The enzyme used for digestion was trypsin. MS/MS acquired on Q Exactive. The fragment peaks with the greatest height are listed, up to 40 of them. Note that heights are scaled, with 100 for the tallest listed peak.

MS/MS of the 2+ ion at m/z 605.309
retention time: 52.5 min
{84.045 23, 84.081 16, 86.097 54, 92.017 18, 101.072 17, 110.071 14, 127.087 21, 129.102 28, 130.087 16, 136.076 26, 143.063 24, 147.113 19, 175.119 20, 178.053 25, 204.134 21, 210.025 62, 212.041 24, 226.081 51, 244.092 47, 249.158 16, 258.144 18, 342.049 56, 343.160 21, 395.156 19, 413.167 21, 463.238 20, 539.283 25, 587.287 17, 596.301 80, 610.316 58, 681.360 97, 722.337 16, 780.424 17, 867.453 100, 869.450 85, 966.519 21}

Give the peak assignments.
84.045 [immonium Q-NH3], 84.081 [immonium K-NH3], 101.072 [a1], 129.102 [y1-H2O], 130.087 [y1-NH3], 136.076 [immonium Y], 147.113 [y1], 226.081 [b2-H2O], 244.092 [b2], 258.144 [y2-NH3], 343.160 [b3], 413.167 [b4-NH3], 539.283 [y4], 596.301 [p-H2O++], 610.316 [y5], 681.360 [y6], 780.424 [y7], 867.453 [y8], 966.519 [y9]

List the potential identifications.
QDVSVAATYQK [secure]

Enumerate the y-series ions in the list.
y1, y4, y5, y6, y7, y8 and y9.

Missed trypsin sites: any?
There are none.

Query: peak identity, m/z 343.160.
The peak at m/z 343.160 is assigned to b3, which represents the first 3 residues (QDV), charge 1+.